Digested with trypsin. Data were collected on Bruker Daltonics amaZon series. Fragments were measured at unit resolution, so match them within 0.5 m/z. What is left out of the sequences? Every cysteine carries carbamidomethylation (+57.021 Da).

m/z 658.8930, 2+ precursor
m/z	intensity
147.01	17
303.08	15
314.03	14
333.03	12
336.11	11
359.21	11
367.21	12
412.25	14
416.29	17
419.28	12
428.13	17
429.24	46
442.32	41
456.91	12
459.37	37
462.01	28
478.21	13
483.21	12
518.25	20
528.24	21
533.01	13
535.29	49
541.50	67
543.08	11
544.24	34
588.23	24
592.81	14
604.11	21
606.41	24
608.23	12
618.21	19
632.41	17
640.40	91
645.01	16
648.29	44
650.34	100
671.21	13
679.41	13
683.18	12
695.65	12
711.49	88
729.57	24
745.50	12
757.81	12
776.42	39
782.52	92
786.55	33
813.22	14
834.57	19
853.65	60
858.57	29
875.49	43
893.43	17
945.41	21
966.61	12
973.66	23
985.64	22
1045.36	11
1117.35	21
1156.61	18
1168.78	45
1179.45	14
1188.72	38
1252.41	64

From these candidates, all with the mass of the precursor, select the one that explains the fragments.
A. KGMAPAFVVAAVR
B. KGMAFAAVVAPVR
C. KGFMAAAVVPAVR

The peptide is KGFMAAAVVPAVR (C).

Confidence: firm
Ions assigned: y4 = 442.32, y5 +V = 541.50, y6 +V = 640.40, y7 +A = 711.49, y8 +A = 782.52, y9 +A = 853.65, y12 +GFM = 1188.72, b5 = 535.29, b6 +A = 606.41, b8 +AV = 776.42, b9 +V = 875.49, y10-H2O = 966.61, b5-NH3 = 518.25, b9-NH3 = 858.57, p-H2O++ = 650.34